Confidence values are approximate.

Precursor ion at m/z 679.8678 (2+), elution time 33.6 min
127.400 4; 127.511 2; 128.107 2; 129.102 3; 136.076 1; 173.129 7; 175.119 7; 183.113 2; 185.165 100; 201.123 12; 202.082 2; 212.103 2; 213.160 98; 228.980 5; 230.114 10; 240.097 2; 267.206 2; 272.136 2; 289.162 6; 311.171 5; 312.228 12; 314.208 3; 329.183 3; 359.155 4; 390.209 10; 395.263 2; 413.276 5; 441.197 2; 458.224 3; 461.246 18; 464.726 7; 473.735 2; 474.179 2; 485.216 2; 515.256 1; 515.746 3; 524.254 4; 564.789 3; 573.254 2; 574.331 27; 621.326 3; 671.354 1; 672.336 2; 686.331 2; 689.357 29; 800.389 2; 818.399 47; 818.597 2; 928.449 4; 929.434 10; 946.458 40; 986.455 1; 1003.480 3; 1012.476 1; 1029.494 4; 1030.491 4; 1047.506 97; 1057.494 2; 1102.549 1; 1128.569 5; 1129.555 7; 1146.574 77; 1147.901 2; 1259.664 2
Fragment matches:
175.119: y1
289.162: y2
390.209: y3
461.246: y4
574.331: y5
689.357: y6
818.399: y7
946.458: y8
473.735: y8 2+
1047.506: y9
524.254: y9 2+
1146.574: y10
1259.664: y11
213.160: b2
312.228: b3
413.276: b4
272.136: y2-NH3
672.336: y6-NH3
800.389: y7-H2O
928.449: y8-H2O
929.434: y8-NH3
464.726: y8-H2O 2+
1029.494: y9-H2O
515.256: y9-H2O 2+
515.746: y9-NH3 2+
1128.569: y10-H2O
1129.555: y10-NH3
564.789: y10-H2O 2+
621.326: y11-H2O 2+
395.263: b4-H2O
185.165: a2
671.354: parent-NH3 2+
173.129: internal VT-CO
183.113: internal VT-H2O
201.123: internal VT
212.103: internal TQ-H2O
230.114: internal TQ
311.171: internal VTQ-H2O
314.208: internal IVT
329.183: internal VTQ
359.155: internal TQE
458.224: internal VTQE
1030.491: y9-H2O isotope
Ranked matches: {"VIVTQEDLATNR": "99%"}
Formula: C57H99N17O21
Precursor mass error: +0.7 ppm
Cleavages seen: 11 of 11
Measured neutral mass: 1357.721 Da

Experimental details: Conditions of this sample: organism: Metallosphaera javensis and Candidatus Micrarchaeota ARM-1; material: whole cells; treatment: co-culture with symbiont ARM-1. Cleaved with trypsin. Acquisition: HCD on Orbitrap Exploris 480.